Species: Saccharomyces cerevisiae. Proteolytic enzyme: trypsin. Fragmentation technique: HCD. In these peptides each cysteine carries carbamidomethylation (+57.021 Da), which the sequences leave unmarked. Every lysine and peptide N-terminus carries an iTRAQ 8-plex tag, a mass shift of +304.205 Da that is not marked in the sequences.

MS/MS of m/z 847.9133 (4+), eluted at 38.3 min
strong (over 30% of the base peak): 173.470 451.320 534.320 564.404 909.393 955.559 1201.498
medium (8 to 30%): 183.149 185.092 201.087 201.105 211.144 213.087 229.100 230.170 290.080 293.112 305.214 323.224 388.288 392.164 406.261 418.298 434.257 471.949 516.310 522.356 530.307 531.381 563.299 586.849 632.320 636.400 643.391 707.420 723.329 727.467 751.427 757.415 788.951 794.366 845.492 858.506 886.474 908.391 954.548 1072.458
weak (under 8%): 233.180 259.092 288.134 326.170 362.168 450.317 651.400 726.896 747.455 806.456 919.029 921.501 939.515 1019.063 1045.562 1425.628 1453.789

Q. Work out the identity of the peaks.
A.
451.320: y1 +K
564.404: y2 +L
727.467: y3 +Y
858.506: y4 +M
955.559: y5 +P
434.257: b1 +E
563.299: b2 +E
723.329: b3 +C
794.366: b4 +A
909.393: b5 +D
1072.458: b6 +Y
1201.498: b7 +E
406.261: a1
392.164: internal PMY
305.214: cleaved tag

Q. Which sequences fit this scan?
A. EECADYEFGTLSDCEPIIPMYLK
Confidence: confident, 99%

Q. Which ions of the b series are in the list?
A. b1, b2, b3, b4, b5, b6 and b7.

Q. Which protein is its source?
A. Asparagine synthetase [glutamine-hydrolyzing] 1 (ASN1, P49089), residues 85 to 107.